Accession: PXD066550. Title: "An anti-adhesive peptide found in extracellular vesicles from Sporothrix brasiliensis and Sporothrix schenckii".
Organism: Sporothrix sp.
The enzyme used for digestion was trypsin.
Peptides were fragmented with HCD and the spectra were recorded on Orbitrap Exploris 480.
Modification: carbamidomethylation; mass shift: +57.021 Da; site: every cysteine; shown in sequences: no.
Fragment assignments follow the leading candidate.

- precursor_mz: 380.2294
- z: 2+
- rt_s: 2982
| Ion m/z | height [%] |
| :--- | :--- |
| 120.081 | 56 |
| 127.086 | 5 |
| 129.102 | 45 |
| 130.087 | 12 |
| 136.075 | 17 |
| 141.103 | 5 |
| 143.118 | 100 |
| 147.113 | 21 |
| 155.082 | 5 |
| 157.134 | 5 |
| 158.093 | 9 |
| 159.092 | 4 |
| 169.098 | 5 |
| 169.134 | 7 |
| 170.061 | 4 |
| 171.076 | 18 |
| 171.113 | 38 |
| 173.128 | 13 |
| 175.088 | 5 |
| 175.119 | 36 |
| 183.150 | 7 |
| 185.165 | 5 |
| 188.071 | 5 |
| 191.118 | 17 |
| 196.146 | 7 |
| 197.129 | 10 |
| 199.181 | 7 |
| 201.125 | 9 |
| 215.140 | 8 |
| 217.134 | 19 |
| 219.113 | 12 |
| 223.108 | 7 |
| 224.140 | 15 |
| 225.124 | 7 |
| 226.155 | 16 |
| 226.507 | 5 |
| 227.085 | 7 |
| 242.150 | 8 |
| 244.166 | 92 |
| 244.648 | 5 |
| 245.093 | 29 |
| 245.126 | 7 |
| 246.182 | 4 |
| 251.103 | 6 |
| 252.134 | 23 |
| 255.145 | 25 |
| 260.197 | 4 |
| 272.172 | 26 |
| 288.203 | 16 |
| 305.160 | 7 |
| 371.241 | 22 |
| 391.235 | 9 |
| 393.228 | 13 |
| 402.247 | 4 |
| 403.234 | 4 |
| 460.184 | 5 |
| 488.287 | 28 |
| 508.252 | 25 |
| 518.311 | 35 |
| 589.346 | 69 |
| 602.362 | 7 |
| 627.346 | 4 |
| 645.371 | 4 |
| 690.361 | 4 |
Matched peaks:
m/z 175.12: y1
m/z 272.17: y2
m/z 371.24: y3
m/z 518.31: y4
m/z 589.35: y5
m/z 171.11: b2
m/z 242.15: b3
m/z 488.29: b5
m/z 158.09: y1-NH3
m/z 255.15: y2-NH3
m/z 224.14: b3-H2O
m/z 143.12: a2
m/z 169.13: internal-VP-CO
m/z 191.12: internal-AF-CO
m/z 197.13: internal-VP
m/z 219.11: internal-AF
m/z 120.08: Imm-F
Top candidate: GLAFVPR (0.95)
Modified residues: none | Error: +0.4 ppm | Bonds covered: 5 of 6 | Observed mass: 758.444 Da | Order taken from the database: G1-L2